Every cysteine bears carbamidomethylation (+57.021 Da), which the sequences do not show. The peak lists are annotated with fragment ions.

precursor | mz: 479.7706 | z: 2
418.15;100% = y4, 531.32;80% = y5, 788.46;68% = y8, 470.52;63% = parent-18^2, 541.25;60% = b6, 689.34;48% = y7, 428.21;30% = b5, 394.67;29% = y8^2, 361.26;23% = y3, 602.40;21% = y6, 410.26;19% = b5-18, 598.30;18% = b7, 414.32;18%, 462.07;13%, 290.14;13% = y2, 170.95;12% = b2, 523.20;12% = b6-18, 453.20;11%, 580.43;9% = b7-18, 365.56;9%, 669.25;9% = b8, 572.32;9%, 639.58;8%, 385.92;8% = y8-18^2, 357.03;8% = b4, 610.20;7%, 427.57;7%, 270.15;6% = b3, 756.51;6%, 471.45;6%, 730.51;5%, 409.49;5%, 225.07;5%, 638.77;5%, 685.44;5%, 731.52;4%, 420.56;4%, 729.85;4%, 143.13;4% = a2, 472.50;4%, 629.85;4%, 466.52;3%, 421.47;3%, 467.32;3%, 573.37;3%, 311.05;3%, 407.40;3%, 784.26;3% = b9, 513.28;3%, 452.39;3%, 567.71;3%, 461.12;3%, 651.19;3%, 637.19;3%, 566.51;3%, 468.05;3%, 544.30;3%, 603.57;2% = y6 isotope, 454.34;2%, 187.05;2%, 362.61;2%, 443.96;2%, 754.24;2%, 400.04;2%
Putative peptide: AVVSAIGADR 99%
Modified residues: none
Formula: C40H71N13O14
Intensity explained: 77%
Bonds covered: 8 of 9
Neutral mass: 957.527 Da

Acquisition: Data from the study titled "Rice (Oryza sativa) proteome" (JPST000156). Species of origin: Oryza sativa. The protease here was trypsin. Acquired on LTQ Orbitrap. Expect fragment mass errors of up to 0.5 m/z.